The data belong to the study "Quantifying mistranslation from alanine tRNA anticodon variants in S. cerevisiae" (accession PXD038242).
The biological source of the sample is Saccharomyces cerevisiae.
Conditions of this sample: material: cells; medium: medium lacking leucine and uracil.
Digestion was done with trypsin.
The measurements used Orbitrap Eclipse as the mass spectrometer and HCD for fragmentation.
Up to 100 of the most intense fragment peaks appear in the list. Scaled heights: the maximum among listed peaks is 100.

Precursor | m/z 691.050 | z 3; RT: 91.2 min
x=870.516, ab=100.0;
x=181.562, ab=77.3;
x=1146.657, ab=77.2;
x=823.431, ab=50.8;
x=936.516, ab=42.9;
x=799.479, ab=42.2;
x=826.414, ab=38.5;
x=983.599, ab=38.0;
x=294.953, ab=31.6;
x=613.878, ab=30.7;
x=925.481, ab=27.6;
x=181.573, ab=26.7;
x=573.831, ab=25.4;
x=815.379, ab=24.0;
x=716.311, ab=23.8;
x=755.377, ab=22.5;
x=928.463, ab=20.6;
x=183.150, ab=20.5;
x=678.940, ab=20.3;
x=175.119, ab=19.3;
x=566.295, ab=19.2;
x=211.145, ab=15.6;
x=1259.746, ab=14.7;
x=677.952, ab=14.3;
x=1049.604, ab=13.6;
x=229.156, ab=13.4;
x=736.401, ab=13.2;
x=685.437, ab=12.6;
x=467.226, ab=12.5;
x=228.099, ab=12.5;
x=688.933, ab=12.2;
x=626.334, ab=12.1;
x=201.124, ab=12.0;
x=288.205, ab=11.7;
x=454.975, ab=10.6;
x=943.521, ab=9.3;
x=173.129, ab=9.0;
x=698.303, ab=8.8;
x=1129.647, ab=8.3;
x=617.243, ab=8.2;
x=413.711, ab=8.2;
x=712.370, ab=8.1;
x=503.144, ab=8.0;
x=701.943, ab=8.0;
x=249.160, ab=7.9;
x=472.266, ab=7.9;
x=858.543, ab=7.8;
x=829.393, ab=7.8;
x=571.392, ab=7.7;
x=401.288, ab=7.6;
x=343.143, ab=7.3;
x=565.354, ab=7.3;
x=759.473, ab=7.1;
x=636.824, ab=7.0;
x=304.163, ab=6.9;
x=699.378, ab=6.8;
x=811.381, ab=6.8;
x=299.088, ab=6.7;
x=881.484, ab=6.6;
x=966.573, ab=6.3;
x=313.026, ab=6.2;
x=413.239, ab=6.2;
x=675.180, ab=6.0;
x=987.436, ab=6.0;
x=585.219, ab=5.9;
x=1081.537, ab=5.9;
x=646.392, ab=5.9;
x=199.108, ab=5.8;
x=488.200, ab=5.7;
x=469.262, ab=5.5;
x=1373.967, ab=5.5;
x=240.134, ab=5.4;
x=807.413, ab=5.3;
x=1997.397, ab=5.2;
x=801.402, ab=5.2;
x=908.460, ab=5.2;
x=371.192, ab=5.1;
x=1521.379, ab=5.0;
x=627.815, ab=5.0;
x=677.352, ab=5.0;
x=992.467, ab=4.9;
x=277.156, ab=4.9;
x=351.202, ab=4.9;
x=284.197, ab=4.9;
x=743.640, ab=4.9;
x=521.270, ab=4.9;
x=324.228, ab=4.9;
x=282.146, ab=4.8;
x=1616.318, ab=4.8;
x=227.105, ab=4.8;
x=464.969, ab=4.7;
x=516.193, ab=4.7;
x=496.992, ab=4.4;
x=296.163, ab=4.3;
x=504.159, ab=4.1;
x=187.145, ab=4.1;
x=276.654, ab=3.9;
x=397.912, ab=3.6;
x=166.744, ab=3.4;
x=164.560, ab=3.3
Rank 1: NPMLK(+42.01)EAVPLLSK(+42.01)VYER
Conf.: 0.90
Molecular formula: C94H155N23O27S | Matched intensity: 32% | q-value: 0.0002 | Neutral mass: 2070.128 Da | Order taken from the database: N1-M3, L4-K5
Fragment assignments: 175.119 (y1), 304.163 (y2), 324.228 (PLL internal), 343.143 (b3), 371.192 (K(+42.01)EA internal), 413.239 (LK(+42.01)E internal), 413.711 (b7^2+), 467.226 (y3), 566.295 (y4), 573.831 (y9^2+), 626.334 (b5), 712.370 (PMLK(+42.01)EA internal), 736.401 (y5), 755.377 (b6), 823.431 (y6), 826.414 (b7), 908.460 (b8-NH3), 925.481 (b8), 936.516 (y7), 1049.604 (y8), 1146.657 (y9)